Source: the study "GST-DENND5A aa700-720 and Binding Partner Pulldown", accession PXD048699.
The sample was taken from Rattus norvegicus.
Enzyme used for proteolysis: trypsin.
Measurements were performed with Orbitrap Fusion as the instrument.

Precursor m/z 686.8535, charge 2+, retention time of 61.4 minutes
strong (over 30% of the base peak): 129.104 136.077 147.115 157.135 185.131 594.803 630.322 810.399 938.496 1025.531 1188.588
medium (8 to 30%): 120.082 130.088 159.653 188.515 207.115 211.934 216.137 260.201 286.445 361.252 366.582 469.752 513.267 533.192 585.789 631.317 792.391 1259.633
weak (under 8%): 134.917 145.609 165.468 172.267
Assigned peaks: none
First choice: unassigned